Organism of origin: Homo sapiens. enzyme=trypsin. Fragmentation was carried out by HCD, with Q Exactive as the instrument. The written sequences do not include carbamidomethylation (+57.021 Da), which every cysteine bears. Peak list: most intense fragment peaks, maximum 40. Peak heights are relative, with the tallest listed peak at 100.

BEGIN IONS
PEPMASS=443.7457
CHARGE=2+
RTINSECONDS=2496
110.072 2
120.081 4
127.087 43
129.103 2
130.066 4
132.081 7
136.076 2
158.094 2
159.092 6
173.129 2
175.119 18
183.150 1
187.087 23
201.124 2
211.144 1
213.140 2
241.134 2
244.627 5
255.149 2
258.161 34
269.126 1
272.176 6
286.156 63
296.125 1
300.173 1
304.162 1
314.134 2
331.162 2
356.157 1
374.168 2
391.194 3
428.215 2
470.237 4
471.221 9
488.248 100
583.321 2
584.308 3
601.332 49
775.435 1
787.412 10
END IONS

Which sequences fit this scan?
VWIPSER, confident

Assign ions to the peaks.
- 488.248: y4
- 286.156: b2
- 601.332: y5
- 258.161: a2
- 175.119: y1
- 787.412: y6
- 471.221: y4-NH3
- 272.176: WI-CO internal
- 159.092: immonium W
- 244.627: y4++
- 470.237: y4-H2O
- 391.194: y3
- 584.308: y5-NH3
- 374.168: y3-NH3
- 583.321: b5
- 158.094: y1-NH3
- 314.134: PSE internal
- 304.162: y2
- 296.125: PSE-H2O internal
- 183.150: IP-CO internal
- 300.173: WI internal
- 211.144: IP internal